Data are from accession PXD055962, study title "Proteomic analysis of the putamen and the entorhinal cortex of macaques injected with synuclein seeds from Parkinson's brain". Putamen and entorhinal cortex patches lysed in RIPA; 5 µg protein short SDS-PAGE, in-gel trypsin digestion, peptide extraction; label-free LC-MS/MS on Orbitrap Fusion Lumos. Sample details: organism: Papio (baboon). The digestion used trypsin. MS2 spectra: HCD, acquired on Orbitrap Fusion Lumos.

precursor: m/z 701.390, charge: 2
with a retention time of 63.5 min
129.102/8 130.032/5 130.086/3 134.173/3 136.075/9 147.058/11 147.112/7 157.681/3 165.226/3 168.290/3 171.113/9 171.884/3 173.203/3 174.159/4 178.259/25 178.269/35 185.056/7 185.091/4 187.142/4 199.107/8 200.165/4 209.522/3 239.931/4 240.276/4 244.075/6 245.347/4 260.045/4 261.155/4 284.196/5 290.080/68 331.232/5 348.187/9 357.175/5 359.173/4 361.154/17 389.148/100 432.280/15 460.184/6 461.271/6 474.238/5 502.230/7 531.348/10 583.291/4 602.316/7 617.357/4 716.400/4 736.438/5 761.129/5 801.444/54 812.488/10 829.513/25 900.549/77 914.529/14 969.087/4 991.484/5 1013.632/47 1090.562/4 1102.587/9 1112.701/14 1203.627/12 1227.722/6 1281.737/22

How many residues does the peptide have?
13 amino acid residues.

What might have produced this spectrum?
C[Propionamide]DVIAQGIVTALK
Certainty: 0.90

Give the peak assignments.
| m/z | ion |
|---|---|
| 129.102 | y1-H2O |
| 130.086 | y1-NH3 |
| 147.058 | a1 |
| 147.112 | y1 |
| 171.113 | int. GI |
| 284.196 | int. VIA |
| 290.080 | b2 |
| 331.232 | y3 |
| 361.154 | a3 |
| 389.148 | b3 |
| 432.280 | y4 |
| 474.238 | a4 |
| 502.230 | b4 |
| 531.348 | y5 |
| 812.488 | y8-NH3 |
| 829.513 | y8 |
| 900.549 | y9 |
| 1013.632 | y10 |
| 1112.701 | y11 |
| 1227.722 | y12 |

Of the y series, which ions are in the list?
y1, y3, y4, y5, y8, y9, y10, y11 and y12.

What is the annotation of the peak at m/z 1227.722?
The signal at m/z 1227.722 corresponds to y12, namely the last 12 residues (DVIAQGIVTALK), charge 1+.